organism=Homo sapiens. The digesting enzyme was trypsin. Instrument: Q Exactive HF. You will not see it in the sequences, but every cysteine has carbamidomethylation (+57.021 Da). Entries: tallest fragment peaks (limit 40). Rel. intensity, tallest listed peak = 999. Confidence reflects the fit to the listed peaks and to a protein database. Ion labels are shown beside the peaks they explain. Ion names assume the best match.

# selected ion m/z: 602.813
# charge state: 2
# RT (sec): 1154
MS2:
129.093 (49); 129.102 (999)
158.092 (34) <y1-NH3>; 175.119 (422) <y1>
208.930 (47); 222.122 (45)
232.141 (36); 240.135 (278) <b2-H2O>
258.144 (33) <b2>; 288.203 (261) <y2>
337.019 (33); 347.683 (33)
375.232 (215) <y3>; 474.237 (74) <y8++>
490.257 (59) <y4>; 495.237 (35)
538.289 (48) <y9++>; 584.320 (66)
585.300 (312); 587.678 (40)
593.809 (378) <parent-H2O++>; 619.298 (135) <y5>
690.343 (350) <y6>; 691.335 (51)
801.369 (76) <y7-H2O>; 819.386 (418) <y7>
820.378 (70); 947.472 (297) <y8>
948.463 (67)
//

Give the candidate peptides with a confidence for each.
EKKEAEDSLR (99%)

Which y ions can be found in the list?
y1, y2, y3, y4, y5, y6, y7, y8 and y9.

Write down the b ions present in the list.
b2.